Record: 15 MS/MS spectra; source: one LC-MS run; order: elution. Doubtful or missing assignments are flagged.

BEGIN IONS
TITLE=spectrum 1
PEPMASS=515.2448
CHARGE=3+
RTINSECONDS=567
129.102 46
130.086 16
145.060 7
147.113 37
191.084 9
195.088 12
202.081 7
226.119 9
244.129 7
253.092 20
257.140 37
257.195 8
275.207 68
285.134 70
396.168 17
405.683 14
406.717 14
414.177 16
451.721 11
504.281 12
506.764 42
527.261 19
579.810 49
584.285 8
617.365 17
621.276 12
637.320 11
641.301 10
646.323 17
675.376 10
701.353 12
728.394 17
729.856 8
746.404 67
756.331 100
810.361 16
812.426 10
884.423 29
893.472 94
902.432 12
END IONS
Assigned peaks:
m/z 129.102: y1-H2O
m/z 130.086: y1-NH3
m/z 147.113: y1
m/z 244.129: y2-H2O
m/z 253.092: b2
m/z 406.717: y8++
m/z 637.320: y13-H2O++
m/z 646.323: y13++
m/z 812.426: y8
Peptide: DHGADVHHGSVGLDK
Assignment confidence: highly likely

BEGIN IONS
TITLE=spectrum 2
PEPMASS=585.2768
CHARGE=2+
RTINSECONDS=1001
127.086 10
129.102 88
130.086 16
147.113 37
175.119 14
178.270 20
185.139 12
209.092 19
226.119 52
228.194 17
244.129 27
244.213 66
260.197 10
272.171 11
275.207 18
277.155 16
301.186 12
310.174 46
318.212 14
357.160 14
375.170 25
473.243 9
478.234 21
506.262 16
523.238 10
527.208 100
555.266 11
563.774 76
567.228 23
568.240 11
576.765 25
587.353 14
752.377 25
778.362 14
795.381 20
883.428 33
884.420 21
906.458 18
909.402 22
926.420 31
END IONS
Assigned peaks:
m/z 129.102: y1-H2O
m/z 130.086: y1-NH3
m/z 147.113: y1
m/z 226.119: b2-H2O
m/z 244.129: b2
m/z 301.186: y2-NH3
m/z 318.212: y2
m/z 357.160: b3-H2O
m/z 375.170: b3
m/z 576.765: precursor-NH3++
m/z 778.362: y6-NH3
m/z 795.381: y6
m/z 909.402: y7-NH3
m/z 926.420: y7
Peptide: DKMC(cam)SMVK(carb)K
Assignment confidence: highly likely

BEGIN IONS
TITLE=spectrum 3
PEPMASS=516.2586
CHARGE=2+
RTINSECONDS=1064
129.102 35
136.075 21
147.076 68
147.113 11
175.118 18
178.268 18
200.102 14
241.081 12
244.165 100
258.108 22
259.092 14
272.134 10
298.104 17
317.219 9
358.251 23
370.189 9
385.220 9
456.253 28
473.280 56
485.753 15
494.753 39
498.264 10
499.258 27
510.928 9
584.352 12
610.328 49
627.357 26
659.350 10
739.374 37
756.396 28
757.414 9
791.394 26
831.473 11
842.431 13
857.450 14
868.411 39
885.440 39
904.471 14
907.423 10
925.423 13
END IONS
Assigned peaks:
m/z 147.076: y2
m/z 241.081: int(EE-H2O)
m/z 258.108: y3-H2O
m/z 259.092: int(EE)
m/z 272.134: b2
m/z 370.189: b6-NH3++
m/z 385.220: b3
m/z 456.253: b4
m/z 610.328: b5-NH3
m/z 627.357: b5
m/z 739.374: b6-NH3
m/z 756.396: b6
m/z 857.450: a7
m/z 868.411: b7-NH3
m/z 885.440: b7
m/z 925.423: b8-NH3
Peptide: DRIAK(carb)EEGA
Assignment confidence: highly likely

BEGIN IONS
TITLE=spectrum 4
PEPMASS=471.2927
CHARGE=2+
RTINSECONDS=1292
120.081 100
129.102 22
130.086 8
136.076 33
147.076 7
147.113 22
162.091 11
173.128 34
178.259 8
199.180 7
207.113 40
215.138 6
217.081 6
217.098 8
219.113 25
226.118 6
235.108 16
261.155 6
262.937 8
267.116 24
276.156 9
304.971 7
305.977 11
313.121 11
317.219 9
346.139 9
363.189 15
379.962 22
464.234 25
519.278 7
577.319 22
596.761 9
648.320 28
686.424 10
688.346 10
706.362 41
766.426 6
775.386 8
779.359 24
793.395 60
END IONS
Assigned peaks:
m/z 129.102: y1-H2O
m/z 130.086: y1-NH3
m/z 147.113: y1
m/z 686.424: y6
Peptide: AAILK(carb)ASPK
Assignment confidence: about even

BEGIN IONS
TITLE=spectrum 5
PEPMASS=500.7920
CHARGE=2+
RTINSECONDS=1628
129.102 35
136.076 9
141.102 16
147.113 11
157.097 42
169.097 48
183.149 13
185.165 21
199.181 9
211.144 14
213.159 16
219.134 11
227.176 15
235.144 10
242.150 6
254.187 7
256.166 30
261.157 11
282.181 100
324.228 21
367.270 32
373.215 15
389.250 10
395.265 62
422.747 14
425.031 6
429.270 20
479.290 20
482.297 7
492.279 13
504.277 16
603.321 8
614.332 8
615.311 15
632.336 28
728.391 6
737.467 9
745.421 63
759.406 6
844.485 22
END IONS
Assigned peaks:
m/z 129.102: a1
m/z 147.113: y1
m/z 157.097: b1
m/z 185.165: int(VI-CO)
m/z 213.159: int(VI)
m/z 242.150: int(IQ)
m/z 256.166: b2
m/z 261.157: y2
m/z 373.215: y6++
m/z 389.250: y3
m/z 422.747: y7++
m/z 492.279: precursor-NH3++
m/z 504.277: y4
m/z 614.332: y5-H2O
m/z 615.311: y5-NH3
m/z 632.336: y5
m/z 728.391: y6-NH3
m/z 745.421: y6
m/z 844.485: y7
Peptide: (carb)-LVIQDKNK
Assignment confidence: highly likely

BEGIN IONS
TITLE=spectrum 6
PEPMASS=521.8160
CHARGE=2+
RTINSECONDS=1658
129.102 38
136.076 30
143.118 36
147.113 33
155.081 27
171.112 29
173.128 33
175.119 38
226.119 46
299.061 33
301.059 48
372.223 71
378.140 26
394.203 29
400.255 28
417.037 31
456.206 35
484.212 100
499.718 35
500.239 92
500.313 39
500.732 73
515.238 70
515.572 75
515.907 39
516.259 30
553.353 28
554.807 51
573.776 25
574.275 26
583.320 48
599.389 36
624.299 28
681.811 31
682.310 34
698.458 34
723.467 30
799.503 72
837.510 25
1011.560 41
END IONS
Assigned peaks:
m/z 129.102: y1-H2O
m/z 147.113: y1
m/z 226.119: b2-H2O
m/z 372.223: y3
m/z 400.255: y7++
m/z 599.389: y5
m/z 698.458: y6
m/z 799.503: y7
Peptide: (carb)-TVTVKVPQK
Assignment confidence: highly likely

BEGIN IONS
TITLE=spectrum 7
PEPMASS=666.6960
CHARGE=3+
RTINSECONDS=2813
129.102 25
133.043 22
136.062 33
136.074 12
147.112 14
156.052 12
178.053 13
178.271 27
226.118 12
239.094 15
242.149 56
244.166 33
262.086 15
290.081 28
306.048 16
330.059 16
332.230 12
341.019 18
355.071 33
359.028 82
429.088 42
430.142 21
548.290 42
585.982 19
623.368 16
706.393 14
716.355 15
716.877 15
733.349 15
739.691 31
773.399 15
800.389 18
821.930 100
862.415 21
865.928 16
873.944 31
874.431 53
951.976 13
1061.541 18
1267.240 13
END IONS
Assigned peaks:
m/z 129.102: y1-H2O
m/z 133.043: immonium C(cam)
m/z 147.112: y1
m/z 242.149: b3
m/z 244.166: y2
m/z 585.982: y15+++
m/z 773.399: y13++
m/z 800.389: y7
m/z 821.930: y14++
Peptide: AGLLPNHRPQLPEGC(cam)LPK picked at isotope +1
Assignment confidence: highly likely

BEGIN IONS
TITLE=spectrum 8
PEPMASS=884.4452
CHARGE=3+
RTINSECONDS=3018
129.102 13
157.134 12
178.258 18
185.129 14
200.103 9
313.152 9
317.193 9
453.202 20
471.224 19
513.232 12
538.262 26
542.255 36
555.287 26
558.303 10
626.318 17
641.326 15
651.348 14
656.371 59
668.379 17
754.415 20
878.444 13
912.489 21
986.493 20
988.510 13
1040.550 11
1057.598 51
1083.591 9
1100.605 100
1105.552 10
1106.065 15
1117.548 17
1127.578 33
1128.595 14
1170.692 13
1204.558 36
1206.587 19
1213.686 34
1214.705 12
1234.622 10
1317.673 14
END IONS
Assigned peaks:
m/z 157.134: a2
m/z 185.129: b2
m/z 317.193: y3
m/z 656.371: y6
m/z 878.444: precursor-H2O+++
m/z 986.493: y9
m/z 988.510: y18++
m/z 1105.552: y20++
m/z 1117.548: y10
m/z 1204.558: y11
m/z 1206.587: b11
m/z 1317.673: y12
Peptide: LAEQYAKEN(deam)GTKLSMTNDPLEAAR
Assignment confidence: about even
Alternative assignments: LAEQYAKENGTKLSMTNDPLEAAR picked at isotope +1 - less likely
The extra dalton could be deamidation or an isotope peak.

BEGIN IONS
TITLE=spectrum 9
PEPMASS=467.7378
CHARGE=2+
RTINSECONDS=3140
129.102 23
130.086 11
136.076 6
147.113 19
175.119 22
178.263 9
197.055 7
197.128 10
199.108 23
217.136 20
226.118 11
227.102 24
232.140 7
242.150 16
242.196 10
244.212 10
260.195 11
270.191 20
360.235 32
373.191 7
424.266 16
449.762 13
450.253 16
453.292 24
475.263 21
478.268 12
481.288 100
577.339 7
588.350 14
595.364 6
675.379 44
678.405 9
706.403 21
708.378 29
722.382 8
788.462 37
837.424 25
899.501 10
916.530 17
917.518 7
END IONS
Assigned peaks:
m/z 129.102: y1-H2O
m/z 130.086: y1-NH3
m/z 147.113: y1
m/z 199.108: a2
m/z 227.102: b2
m/z 260.195: y2
m/z 478.268: y4
m/z 577.339: y5
m/z 708.378: y6
m/z 837.424: y7
Peptide: PEMVSMLK
Assignment confidence: almost certain

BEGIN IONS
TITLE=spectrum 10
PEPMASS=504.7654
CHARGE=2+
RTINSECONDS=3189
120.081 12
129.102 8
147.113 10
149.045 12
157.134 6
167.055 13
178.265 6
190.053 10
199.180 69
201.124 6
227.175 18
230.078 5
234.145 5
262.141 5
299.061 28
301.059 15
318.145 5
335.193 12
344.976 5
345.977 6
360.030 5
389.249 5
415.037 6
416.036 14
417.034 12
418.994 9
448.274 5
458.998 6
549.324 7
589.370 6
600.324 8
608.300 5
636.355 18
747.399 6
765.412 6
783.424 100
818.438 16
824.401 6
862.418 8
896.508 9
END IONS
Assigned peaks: -
Peptide: not identified

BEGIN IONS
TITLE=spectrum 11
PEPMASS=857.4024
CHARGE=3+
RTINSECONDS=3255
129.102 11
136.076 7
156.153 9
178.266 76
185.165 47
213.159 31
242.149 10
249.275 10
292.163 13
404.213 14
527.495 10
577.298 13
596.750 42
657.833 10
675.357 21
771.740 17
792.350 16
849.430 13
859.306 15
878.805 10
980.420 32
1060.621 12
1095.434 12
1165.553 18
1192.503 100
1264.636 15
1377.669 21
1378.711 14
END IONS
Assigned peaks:
m/z 129.102: y1-H2O
m/z 136.076: immonium Y
m/z 185.165: a2
m/z 213.159: b2
m/z 242.149: int(QI)
m/z 292.163: int(YK)
m/z 404.213: y4
m/z 596.750: y11++
m/z 792.350: y7
m/z 980.420: y9
m/z 1095.434: y10
m/z 1192.503: y11
m/z 1264.636: b10
Peptide: IVYKMEKDEQIPDGMC(cam)IDAEGK picked at isotope +1
Assignment confidence: highly likely

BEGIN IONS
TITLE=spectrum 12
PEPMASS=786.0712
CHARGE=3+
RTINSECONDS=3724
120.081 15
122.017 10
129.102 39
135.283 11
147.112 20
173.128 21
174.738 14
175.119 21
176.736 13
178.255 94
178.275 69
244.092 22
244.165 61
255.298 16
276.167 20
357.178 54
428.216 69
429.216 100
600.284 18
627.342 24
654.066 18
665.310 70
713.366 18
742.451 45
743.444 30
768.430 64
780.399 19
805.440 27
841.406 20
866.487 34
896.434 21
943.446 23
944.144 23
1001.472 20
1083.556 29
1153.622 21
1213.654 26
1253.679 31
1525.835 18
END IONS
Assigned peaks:
m/z 120.081: immonium F
m/z 129.102: y1-H2O
m/z 147.112: y1
m/z 357.178: b6++
m/z 600.284: b5
m/z 627.342: y11++
m/z 713.366: b6
m/z 805.440: y7
m/z 841.406: b7
m/z 1253.679: y11
Peptide: QREADIQNFTSFISKDSIQK picked at isotope +1
Assignment confidence: highly likely

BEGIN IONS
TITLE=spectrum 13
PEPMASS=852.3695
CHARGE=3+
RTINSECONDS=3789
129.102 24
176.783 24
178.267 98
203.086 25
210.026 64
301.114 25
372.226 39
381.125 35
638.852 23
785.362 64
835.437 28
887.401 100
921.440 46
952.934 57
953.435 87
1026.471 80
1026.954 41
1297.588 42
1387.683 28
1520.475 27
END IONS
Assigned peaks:
m/z 203.086: b2
m/z 301.114: int(GNE)
m/z 785.362: y14++
m/z 887.401: y16++
m/z 921.440: y8
m/z 952.934: y17++
m/z 953.435: y17++ isotope
m/z 1026.471: y18++
m/z 1297.588: y11
Peptide: MAGNEFMGFSNATFQSEKETGDR picked at isotope +1
Assignment confidence: highly likely

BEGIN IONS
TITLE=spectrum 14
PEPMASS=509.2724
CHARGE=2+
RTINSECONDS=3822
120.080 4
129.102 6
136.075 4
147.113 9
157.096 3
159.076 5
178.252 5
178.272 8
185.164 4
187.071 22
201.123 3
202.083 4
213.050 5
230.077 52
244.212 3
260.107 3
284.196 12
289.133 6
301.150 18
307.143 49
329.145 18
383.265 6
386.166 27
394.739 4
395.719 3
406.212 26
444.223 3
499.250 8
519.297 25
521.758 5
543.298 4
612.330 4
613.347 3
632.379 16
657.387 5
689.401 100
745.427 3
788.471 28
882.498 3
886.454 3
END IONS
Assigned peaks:
m/z 129.102: y1-H2O
m/z 147.113: y1
m/z 157.096: int(VG)
m/z 202.083: a2
m/z 230.077: b2
m/z 260.107: int(VC(cam))
m/z 284.196: int(GLL)
m/z 289.133: y2-H2O
m/z 301.150: a3
m/z 307.143: y2
m/z 329.145: b3
m/z 383.265: int(VGLL)
m/z 386.166: b4
m/z 394.739: y7++
m/z 406.212: y3
m/z 499.250: b5
m/z 519.297: y4
m/z 612.330: b6
m/z 632.379: y5
m/z 689.401: y6
m/z 788.471: y7
Peptide: (carb)-GEVGLLVC(cam)K
Assignment confidence: highly likely

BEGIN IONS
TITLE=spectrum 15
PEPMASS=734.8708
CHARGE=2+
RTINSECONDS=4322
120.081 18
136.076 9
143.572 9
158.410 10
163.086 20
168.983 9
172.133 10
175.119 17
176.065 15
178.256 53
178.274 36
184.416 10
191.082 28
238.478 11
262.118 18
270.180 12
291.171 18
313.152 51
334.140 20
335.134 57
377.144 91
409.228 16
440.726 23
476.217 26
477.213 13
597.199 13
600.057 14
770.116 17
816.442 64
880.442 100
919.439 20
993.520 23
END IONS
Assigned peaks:
m/z 120.081: immonium F
m/z 163.086: a1
m/z 175.119: y1
m/z 191.082: b1
m/z 262.118: b2
m/z 377.144: b3
m/z 409.228: y3
m/z 440.726: y7++
m/z 476.217: b4
m/z 816.442: y7-CH4SO
m/z 880.442: y7
m/z 993.520: y8
Peptide: (carb)-FADVIPM(ox)NLPHR
Assignment confidence: highly likely

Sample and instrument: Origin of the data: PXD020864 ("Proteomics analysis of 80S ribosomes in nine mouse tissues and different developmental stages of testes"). The sample was sourced from Mus musculus. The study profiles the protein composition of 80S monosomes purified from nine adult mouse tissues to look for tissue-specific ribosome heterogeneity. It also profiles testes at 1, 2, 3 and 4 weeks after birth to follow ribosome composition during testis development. Sample details: material: liver; time: adult; extract: 80S ribosome (monosome) proteins. Protease: trypsin. Spectra from Orbitrap Fusion Lumos, fragmentation method HCD.